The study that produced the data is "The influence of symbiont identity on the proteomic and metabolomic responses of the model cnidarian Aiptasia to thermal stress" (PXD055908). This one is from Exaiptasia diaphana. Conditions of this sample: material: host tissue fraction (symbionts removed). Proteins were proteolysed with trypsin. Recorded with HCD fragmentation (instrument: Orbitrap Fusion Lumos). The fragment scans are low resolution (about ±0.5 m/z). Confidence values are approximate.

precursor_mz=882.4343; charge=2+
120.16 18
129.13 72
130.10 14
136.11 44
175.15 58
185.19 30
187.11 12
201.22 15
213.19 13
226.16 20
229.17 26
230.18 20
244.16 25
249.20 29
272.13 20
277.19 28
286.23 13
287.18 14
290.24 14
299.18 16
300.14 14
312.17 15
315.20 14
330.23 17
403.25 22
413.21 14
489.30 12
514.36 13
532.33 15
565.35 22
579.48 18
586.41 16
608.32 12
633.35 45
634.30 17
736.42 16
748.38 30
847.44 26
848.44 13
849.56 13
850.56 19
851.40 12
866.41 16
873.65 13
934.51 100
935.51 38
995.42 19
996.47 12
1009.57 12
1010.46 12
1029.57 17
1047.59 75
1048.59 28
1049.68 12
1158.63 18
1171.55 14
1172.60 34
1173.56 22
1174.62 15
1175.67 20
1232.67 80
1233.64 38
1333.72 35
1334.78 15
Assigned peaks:
mz,ion
175.15,y1
290.24,y2
403.25,y3
633.35,y5
748.38,y6
847.44,y7
934.51,y8
1047.59,y9
1175.67,y10
1232.67,y11
1333.72,y12
229.17,b2
330.23,b3
1029.57,y9-H2O
1158.63,y10-NH3
312.17,b3-H2O
413.21,b4-H2O
201.22,a2
514.36,b5-H2O or y4-H2O
532.33,y4 or b5
873.65,p-H2O^2
634.30,y5 M+1
848.44,y7 M+1
935.51,y8 M+1
1048.59,y9 M+1
1233.64,y11 M+1
1334.78,y12 M+1
Best match: IDTTTGQLSVDTELDR - confident
Elemental formula: C72H122N20O31; Precursor mass error: -2.5 ppm; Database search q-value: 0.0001; From protein: Uncharacterized protein (A0A913X7I8); Residues whose order the peaks leave open: I1-D2, T12-E13